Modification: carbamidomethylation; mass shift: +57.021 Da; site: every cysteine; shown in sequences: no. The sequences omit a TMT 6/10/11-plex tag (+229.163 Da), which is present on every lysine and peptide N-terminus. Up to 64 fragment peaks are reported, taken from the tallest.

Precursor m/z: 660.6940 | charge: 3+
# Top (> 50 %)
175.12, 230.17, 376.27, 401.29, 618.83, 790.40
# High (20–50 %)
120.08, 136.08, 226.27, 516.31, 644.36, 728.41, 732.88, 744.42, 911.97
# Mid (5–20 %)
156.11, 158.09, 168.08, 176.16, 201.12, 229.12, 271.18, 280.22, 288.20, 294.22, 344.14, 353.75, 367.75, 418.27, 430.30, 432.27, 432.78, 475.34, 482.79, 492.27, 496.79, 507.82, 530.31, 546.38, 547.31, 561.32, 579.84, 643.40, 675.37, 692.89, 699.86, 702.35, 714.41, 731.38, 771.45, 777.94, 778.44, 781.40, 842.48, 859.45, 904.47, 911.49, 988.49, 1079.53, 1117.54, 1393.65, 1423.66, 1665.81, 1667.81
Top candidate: KFEEEDLDDILR
Match confidence: 0.99
Competing matches: nothing close
Explained intensity: 53%
Backbone bonds with an ion: 11 of 11
From protein: Probable JmjC domain-containing histone demethylation protein 2C (JMJD1C, Q15652)
Residues: 2366-2377
Species: Homo sapiens
What each peak is: whole tag (230.17), y1 (175.12), b9^2 (790.40), b6^2 (618.83), y3 (401.29), y4 (516.31), immonium F (120.08), b8^2 (732.88), y6 (744.42), y2-NH3 (271.18), y1-NH3 (158.09), b4^2 (496.79), y11 (1393.65), y8 (988.49), internal DLD (344.14), b9-H2O^2 (781.40), y7 (859.45), b5^2 (561.32), y9 (1117.54), internal DL-CO (201.12), internal DL (229.12), b7^2 (675.37), b1^2 (294.22), b2^2 (367.75), y2 (288.20)

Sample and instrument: Sample organism: Homo sapiens. Conditions of this sample: strain: SaOS-2; material: osteosarcoma cells; tmt mix: MST4 overexpression and empty vector control, three replicates each. The protease used was trypsin. Instrument: Orbitrap Fusion; fragmentation: HCD.